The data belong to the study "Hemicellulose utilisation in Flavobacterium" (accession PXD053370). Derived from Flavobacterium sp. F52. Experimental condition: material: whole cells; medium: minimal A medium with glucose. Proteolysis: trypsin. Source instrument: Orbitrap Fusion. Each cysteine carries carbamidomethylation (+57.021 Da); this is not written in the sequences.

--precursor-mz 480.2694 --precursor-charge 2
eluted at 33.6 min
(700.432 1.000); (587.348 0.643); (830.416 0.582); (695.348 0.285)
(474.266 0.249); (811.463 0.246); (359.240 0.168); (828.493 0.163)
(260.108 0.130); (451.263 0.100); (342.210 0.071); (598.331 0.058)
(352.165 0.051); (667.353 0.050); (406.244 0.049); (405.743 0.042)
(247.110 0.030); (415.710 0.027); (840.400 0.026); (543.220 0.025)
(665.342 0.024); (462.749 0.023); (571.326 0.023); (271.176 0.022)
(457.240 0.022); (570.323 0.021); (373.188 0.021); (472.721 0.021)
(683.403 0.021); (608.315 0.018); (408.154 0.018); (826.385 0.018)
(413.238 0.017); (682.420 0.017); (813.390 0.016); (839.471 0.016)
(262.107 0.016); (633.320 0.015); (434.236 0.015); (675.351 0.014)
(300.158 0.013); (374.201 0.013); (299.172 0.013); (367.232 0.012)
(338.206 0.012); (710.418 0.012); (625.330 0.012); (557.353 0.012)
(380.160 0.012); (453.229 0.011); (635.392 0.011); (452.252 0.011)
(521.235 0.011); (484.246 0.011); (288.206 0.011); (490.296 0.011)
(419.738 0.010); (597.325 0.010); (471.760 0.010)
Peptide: MQIIDALR (confidence 50%); alternatively MQIIDAIR (confidence 50%)
Mass alone cannot separate the I and L versions.
Measured neutral mass: 958.524 Da
Fragment annotation (first sequence): 260.108 b2, 271.176 y2-NH3, 288.206 y2, 300.158 internal IDA, 342.210 y3-NH3, 359.240 y3, 373.188 b3, 405.743 y7-H2O++, 406.244 y7-NH3++, 413.238 internal IIDA, 457.240 y4-NH3, 471.760 parent-NH3++, 474.266 y4, 570.323 y5-NH3, 587.348 y5, 682.420 y6-H2O, 683.403 y6-NH3, 700.432 y6, 811.463 y7-NH3, 828.493 y7